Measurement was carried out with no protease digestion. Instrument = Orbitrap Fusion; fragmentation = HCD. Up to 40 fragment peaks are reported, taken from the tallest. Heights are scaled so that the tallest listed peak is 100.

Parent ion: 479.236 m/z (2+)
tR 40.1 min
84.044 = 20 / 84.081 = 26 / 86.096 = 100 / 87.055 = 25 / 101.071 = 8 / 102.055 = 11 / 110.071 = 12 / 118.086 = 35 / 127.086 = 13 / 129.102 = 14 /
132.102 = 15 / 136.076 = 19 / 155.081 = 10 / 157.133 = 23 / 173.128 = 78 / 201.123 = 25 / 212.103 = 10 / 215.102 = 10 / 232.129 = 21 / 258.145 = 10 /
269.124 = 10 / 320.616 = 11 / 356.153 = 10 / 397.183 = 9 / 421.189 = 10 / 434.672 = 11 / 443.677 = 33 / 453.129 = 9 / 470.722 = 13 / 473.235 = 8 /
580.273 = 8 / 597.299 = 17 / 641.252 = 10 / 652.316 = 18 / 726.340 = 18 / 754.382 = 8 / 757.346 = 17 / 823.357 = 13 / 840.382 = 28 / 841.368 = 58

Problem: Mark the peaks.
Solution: 84.044 = imm E-H2O; 86.096 = imm L/I; 87.055 = imm N; 101.071 = imm Q; 102.055 = imm E; 118.086 = y1; 127.086 = int(GP-CO); 155.081 = int(GP); 173.128 = a2; 201.123 = b2; 212.103 = int(PN); 215.102 = y2-NH3; 232.129 = y2; 258.145 = b3; 269.124 = int(GPN); 397.183 = int(GPNQ); 470.722 = precursor-NH3^2+; 580.273 = b6-NH3; 597.299 = b6; 726.340 = b7; 757.346 = y7; 823.357 = b8-NH3; 840.382 = b8

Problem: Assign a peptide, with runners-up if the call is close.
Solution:
- SLGPNQENV, 0.99